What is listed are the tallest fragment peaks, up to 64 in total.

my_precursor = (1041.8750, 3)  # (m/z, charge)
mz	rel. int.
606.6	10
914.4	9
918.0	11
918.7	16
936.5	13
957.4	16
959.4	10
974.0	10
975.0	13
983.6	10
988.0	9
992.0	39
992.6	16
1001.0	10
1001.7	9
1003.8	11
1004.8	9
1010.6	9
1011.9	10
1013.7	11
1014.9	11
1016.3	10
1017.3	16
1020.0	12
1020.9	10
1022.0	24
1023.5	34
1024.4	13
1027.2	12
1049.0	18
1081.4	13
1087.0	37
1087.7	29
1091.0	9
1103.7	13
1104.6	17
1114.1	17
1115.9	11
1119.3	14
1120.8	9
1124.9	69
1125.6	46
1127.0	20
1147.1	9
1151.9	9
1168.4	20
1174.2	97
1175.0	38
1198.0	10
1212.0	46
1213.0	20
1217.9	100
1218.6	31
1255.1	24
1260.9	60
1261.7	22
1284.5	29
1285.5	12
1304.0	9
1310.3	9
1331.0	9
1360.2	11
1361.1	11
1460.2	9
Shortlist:
1. DIVQSHLFQTIGLLAM(ox)EPPVSLEGEDIR (prob. 60%)
Matched peaks: y9 at 1017.3 | b20 2+ at 1103.7 | b21 2+ at 1147.1

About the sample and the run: In terms of species, the sample is from Selaginella moellendorffii. The peptides come from proteins digested with trypsin. Spectrometer: Orbitrap Fusion Lumos. Fragment masses are of low resolution, good to about 0.5 m/z.